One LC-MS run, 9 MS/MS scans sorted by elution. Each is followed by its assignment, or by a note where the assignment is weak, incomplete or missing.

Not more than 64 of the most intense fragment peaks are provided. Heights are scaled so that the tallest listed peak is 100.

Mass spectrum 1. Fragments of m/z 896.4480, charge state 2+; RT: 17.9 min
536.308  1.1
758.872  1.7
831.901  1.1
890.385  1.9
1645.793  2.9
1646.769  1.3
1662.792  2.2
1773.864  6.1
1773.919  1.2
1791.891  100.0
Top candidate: NGSSTEAKDTHKFIEK
Probability correct: 90%
Could also be: none
Precursor error: +0.9 ppm
Neutral mass: 1790.881 Da
Order not fixed by the main ion series: N1-D9, T10-K12, F13-I14
What each peak is: 536.308 y4, 890.385 b9, 758.872 b14^2, 1645.793 b15, 1791.891 prec

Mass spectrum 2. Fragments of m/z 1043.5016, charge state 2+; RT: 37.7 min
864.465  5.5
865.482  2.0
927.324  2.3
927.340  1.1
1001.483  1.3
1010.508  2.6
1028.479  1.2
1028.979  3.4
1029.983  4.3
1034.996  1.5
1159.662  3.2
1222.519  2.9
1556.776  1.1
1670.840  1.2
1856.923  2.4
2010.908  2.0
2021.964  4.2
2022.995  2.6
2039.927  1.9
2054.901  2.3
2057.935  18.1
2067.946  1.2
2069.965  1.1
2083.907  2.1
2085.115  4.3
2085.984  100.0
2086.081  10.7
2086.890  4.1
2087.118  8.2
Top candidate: NDWGGSM[Oxidation]YPVVPGHEIVGR
Probability correct: 90%
Could also be: none
Precursor error: +7.1 ppm
Neutral mass: 2084.989 Da
Order not fixed by the main ion series: N1-D2, S6-Y8, P9-V11, P12-R19
What each peak is: 864.465 y8, 1159.662 y11, 1556.776 y14, 1670.840 y16, 1856.923 y17, 927.324 b8, 1222.519 b11, 1034.996 prec-NH3^2, 2085.984 prec

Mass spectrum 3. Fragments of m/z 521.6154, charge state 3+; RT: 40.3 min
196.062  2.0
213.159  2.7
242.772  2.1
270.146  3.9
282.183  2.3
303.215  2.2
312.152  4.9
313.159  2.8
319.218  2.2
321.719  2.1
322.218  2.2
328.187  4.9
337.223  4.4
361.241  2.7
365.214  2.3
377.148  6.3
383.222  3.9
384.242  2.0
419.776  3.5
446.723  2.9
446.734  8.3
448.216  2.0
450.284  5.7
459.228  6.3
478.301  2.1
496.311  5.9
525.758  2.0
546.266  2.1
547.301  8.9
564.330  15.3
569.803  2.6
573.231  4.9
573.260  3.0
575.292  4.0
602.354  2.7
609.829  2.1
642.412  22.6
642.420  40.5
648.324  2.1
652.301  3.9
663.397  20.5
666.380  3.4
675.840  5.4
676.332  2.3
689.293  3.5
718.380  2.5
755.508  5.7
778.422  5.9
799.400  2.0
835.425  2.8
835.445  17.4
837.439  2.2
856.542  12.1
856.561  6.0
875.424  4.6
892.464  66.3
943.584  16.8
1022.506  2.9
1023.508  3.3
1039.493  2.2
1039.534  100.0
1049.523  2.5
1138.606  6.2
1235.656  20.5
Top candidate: VLDPVFGGDVNFKR
Probability correct: 99%
Could also be: none
Precursor error: -0.6 ppm
Neutral mass: 1561.824 Da
Order not fixed by the main ion series: V1-L2, K13-R14
What each peak is: 303.215 y2, 450.284 y3, 564.330 y4, 663.397 y5, 778.422 y6, 835.445 y7, 892.464 y8, 446.734 y8^2, 1039.534 y9, 1138.606 y10, 569.803 y10^2, 1235.656 y11, 675.840 y12^2, 213.159 b2, 328.187 b3, 547.301 y4-NH3, 1022.506 y9-NH3, 377.148 internal-FGGD, 459.228 internal-DPVF, 1023.508 y9-NH3 M+1

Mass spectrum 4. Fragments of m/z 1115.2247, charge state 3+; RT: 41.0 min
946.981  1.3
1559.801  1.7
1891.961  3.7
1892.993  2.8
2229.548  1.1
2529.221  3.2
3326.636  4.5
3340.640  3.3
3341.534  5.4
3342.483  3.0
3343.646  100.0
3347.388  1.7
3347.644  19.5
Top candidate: LNNTGTTLMQYSQPSFPGTHTAPVTGATPTPR
Probability correct: 60%
Could also be: none
Neutral mass: 3342.652 Da
What each peak is: 1891.961 y19, 2529.221 y24, 3343.646 prec

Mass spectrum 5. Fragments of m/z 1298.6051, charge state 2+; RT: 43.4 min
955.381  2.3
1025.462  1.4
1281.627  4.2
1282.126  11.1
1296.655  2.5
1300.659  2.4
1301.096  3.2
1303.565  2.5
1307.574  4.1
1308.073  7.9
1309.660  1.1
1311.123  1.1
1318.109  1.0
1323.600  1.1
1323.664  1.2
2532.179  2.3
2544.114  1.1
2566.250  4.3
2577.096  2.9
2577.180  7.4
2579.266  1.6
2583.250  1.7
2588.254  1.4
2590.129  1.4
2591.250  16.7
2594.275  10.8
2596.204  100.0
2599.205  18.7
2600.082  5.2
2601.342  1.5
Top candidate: M[Oxidation]STGYDGNIYATSNAGNQFLQISK
Probability correct: 60%
Could also be: none
Neutral mass: 2595.196 Da
What each peak is: 955.381 b9, 2596.204 prec

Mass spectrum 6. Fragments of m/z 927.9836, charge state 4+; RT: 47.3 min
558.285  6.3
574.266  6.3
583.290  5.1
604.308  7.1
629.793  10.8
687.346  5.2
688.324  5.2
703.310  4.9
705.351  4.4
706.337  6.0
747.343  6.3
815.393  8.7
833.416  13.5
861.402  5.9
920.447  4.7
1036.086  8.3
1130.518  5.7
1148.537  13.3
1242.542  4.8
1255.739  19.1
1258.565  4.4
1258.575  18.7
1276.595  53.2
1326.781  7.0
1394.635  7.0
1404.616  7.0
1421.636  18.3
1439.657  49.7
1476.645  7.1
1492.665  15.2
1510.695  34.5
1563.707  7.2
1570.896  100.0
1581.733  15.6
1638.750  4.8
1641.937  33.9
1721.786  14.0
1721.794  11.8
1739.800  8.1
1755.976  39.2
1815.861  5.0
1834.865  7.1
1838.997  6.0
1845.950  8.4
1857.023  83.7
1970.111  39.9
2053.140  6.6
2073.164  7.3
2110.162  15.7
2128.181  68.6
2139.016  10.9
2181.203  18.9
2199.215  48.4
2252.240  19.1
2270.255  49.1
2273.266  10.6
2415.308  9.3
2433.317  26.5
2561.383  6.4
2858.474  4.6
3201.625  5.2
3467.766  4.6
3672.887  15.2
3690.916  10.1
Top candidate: QLTFNTQSNNQYAAGTLTNAPFAPIALTDKDKVR
Probability correct: 99%
Could also be: none
Precursor error: +3.9 ppm
Neutral mass: 3707.905 Da
Order not fixed by the main ion series: Q1-L2, T3-N5, P21-F22, P24-R34
What each peak is: 1255.739 y11, 1326.781 y12, 1570.896 y14, 1641.937 y15, 1755.976 y16, 1857.023 y17, 1970.111 y18, 1036.086 y19^2, 2128.181 y20, 2199.215 y21, 2270.255 y22, 2433.317 y23, 2561.383 y24, 3467.766 y32, 604.308 b5, 705.351 b6, 833.416 b7, 920.447 b8, 1148.537 b10, 1276.595 b11, 1439.657 b12, 1510.695 b13, 1581.733 b14, 1638.750 b15, 1739.800 b16, 2139.016 b20, 2053.140 y19-H2O, 2110.162 y20-H2O, 2181.203 y21-H2O, 2252.240 y22-H2O, 2415.308 y23-H2O, 2858.474 y27-H2O, 3201.625 y30-H2O, 687.346 b6-H2O, 1130.518 b10-H2O, 1258.575 b11-H2O, 1421.636 b12-H2O, 1721.786 b16-H2O, 1834.865 b17-H2O

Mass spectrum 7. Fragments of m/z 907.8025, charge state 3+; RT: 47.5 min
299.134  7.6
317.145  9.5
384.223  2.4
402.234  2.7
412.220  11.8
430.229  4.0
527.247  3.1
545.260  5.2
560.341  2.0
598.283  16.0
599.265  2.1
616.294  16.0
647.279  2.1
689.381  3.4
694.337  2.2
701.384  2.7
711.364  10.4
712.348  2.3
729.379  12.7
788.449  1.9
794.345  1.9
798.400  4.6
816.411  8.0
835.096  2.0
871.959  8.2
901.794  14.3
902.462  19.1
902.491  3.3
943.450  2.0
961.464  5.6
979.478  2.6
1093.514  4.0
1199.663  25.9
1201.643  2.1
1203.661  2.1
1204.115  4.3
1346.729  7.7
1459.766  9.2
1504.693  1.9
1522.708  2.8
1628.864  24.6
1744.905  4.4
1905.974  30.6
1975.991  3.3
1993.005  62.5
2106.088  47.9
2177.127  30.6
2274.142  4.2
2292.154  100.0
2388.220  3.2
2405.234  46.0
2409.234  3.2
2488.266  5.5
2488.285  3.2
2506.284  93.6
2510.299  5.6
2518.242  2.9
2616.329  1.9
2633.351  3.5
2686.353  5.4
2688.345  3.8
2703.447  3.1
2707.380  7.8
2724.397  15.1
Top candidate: SQTIDALSYNPANFPTVNVEKIDGK
Probability correct: 99%
Could also be: none
Precursor error: +7.3 ppm
Neutral mass: 2720.386 Da
Order not fixed by the main ion series: S1-Q2, P11-N13, P15-V17, K21-D23, G24-K25
What each peak is: 560.341 y5, 689.381 y6, 788.449 y7, 902.491 y8, 1199.663 y11, 1346.729 y12, 1628.864 y15, 871.959 y16^2, 1905.974 y17, 1993.005 y18, 2106.088 y19, 2177.127 y20, 2292.154 y21, 2405.234 y22, 2506.284 y23, 317.145 b3, 430.229 b4, 545.260 b5, 616.294 b6, 729.379 b7, 816.411 b8, 979.478 b9, 1093.514 b10, 1522.708 b14, 2518.242 b23, 1975.991 y18-NH3, 2274.142 y21-H2O, 2388.220 y22-NH3, 2488.266 y23-H2O, 2616.329 y24-H2O, 299.134 b3-H2O, 412.220 b4-H2O, 527.247 b5-H2O, 598.283 b6-H2O, 599.265 b6-NH3, 711.364 b7-H2O, 712.348 b7-NH3, 798.400 b8-H2O, 961.464 b9-H2O, 402.234 a4, 701.384 a7, 901.794 prec-H2O^3

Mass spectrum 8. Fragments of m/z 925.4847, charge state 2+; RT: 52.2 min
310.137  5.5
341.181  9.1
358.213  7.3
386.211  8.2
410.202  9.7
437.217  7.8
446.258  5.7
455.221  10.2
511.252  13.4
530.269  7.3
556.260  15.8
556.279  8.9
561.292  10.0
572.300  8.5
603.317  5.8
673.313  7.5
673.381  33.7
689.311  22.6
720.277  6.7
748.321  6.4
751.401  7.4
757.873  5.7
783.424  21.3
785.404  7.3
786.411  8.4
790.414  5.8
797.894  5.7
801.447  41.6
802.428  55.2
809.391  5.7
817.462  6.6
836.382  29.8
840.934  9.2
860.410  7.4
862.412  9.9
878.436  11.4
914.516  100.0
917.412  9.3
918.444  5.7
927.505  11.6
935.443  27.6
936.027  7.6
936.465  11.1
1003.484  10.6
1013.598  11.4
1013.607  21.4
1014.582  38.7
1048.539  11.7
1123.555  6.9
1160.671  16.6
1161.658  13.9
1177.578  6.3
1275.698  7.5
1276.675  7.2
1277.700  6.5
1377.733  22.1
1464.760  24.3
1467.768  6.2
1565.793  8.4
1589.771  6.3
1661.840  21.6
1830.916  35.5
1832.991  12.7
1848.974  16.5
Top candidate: AVNTSTDFVIQLDNAIK as its M+1 isotope
Probability correct: 90%
Could also be: none
Neutral mass: 1848.955 Da (M+1 peak)
Order not fixed by the main ion series: A1-T6, L12-A15, I16-K17
What each peak is: 673.381 y6, 801.447 y7, 914.516 y8, 1013.598 y9, 1160.671 y10, 1275.698 y11, 689.311 b7, 836.382 b8, 935.443 b9, 1048.539 b10, 1589.771 b15, 783.424 y7-H2O, 1661.840 y15-NH3, 455.221 b5-H2O, 556.279 b6-H2O, 1848.974 prec

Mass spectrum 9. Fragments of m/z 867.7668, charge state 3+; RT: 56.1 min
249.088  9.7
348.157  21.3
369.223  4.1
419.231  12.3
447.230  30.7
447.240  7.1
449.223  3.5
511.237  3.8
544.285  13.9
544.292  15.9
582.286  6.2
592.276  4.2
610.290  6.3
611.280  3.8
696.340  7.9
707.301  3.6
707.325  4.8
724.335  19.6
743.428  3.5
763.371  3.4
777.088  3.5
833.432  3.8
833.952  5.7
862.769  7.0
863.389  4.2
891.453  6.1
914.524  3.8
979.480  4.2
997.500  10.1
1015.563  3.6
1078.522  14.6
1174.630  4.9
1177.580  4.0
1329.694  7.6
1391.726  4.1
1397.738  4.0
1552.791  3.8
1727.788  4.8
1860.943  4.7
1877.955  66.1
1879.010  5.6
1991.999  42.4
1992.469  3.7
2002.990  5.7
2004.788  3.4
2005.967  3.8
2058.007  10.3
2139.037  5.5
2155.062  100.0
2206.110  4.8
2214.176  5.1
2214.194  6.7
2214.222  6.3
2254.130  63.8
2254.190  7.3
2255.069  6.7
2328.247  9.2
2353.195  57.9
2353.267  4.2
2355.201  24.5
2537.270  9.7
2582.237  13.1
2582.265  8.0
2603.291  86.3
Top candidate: TM[Oxidation]VVYNPDITNYIVRFDPNWK
Probability correct: 99%
Could also be: none
Precursor error: +2.0 ppm
Neutral mass: 2600.279 Da
Order not fixed by the main ion series: T1-M2, P7-D8, T10-Y12, I13-D17, N19-K21
What each peak is: 447.240 y3, 544.285 y4, 1174.630 y9, 1552.791 y12, 833.432 y13^2, 1877.955 y15, 1991.999 y16, 2254.130 y18, 2353.195 y19, 249.088 b2, 348.157 b3, 447.230 b4, 610.290 b5, 724.335 b6, 2058.007 b17, 2155.062 b18, 1860.943 y15-NH3, 592.276 b5-H2O, 707.301 b6-NH3, 419.231 a4, 696.340 a6

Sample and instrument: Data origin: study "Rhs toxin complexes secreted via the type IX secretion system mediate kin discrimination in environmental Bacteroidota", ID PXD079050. Organism: Chryseobacterium nematophagum. Recorded for this sample: material: culture supernatant (secreted proteins); genotype: wild type; time: overnight culture; extract: TCA precipitation. The digestion used trypsin. The instrument in this experiment was timsTOF HT.